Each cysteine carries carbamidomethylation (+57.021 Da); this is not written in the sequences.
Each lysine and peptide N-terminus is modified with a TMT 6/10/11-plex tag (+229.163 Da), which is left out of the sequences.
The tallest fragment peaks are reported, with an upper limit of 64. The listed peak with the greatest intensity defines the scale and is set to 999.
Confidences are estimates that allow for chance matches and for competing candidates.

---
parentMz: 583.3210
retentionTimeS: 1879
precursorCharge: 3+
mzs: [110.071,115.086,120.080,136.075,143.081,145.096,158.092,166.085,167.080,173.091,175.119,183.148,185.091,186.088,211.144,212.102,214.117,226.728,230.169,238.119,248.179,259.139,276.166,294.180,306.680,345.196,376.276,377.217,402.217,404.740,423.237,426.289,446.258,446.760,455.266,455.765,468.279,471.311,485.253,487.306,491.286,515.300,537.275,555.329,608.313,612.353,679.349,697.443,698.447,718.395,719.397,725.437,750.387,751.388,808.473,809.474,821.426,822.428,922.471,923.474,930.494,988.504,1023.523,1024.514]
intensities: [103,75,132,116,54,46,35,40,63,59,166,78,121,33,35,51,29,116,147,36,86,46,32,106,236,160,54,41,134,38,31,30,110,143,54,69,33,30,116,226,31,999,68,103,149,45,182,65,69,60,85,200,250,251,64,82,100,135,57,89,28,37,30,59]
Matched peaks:
175.119	y1
276.166	y2
423.237	y3
537.275	y4
608.313	y5
679.349	y6
750.387	y7
821.426	y8
922.471	y9
1023.523	y10
345.196	b1
402.217	b2
515.300	b3
612.353	b4
725.437	b5
158.092	y1-NH3
259.139	y2-NH3
808.473	b6-H2O
487.306	a3
697.443	a5
115.086	internal AA-CO
143.081	internal AA
145.096	internal TA-CO
173.091	internal TA
183.148	internal IP-CO
186.088	internal AN
211.144	internal IP
214.117	internal AAA
120.080	imm F
230.169	cleaved tag
Possible identities:
- N(deam)GIPLTTAAAANFTR 99%
Formula: C74[13C]4H127N20[15N]O24 | Monoisotopic mass: 1746.9467 Da | Share of listed intensity explained: 57% | Bonds covered: 14 of 14 | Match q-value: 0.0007 | From protein: Proteasome subunit beta type-2-A (PBD1, O23714) | Protein positions: 71-85 | Protein's organism: Arabidopsis thaliana | Observed mass: 1746.941 Da

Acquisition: The sample comes from Arabidopsis thaliana. Sample details: material: whole seedlings. Proteins were proteolysed with trypsin. MS2 spectra: HCD, acquired on Q Exactive.